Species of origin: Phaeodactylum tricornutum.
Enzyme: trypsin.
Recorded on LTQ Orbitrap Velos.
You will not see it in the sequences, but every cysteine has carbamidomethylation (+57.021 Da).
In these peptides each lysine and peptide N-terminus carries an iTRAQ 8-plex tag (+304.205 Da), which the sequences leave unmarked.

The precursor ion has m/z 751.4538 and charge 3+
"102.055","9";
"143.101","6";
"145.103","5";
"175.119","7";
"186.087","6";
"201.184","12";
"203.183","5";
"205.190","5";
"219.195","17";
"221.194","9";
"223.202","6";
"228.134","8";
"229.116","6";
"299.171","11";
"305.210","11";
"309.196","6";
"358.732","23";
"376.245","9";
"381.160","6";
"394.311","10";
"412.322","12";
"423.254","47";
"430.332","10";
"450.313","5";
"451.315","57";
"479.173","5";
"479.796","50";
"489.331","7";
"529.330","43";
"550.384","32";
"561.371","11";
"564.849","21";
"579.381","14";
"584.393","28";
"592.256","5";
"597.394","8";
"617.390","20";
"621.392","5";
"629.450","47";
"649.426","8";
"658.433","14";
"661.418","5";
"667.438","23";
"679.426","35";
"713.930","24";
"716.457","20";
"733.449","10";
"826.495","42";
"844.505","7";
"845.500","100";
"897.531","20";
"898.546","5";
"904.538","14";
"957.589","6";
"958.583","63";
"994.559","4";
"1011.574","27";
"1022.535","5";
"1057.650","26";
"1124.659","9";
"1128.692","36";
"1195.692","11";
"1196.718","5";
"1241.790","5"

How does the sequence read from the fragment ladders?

Since the precursor at m/z 751.4538 has charge 3+, its neutral mass is 2251.340 Da.

y fragments, read from the C-terminus, starting with one water and one proton (19.018):
y1 451.315: +432.297 = K(+304.21)
y2 550.384: +99.069 = V
y3 679.426: +129.042 = E
y4 826.495: +147.069 = F
y5 897.531: +71.036 = A
y6 1011.574: +114.043 = N
y7 1124.659: +113.085 = L/I
y8 1195.692: +71.033 = A
From the last y ion up to MH+: 1056.65 = a gap, left open

Reading from the N-terminal end, the b series starts at a proton (1.007):
b1 376.245: +375.238 = A with the terminal +304.21
b2 489.331: +113.086 = L/I
b? 617.390: +128.059 = a gap that could be Q, or A + G
b? 716.457: +99.067 = V
b? 845.500: +129.043 = E
b? 958.583: +113.083 = L/I
b? 1057.650: +99.067 = V
b? 1128.692: +71.042 = A

What the steps support is AL<128.059>VELVALNAFEVK; they leave the rest open. Any L could be I.

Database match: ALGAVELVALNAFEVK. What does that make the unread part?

128.059 Da is GA, whose residues add up to 128.059.
Whole peptide: calculated 2251.340 Da, measured 2251.340.

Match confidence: firm, 99%
Annotation: 102.055: imm(E); 186.087: NA internal; 228.134: LN internal; 229.116: VE internal; 299.171: ALN internal; 305.210: cleaved tag; 376.245: b1; 451.315: y1; 489.331: b2; 550.384: y2; 617.390: b4; 661.418: y3-H2O; 679.426: y3; 716.457: b5; 826.495: y4; 845.500: b6; 897.531: y5; 958.583: b7; 1011.574: y6; 1057.650: b8; 1124.659: y7; 1128.692: b9; 1195.692: y8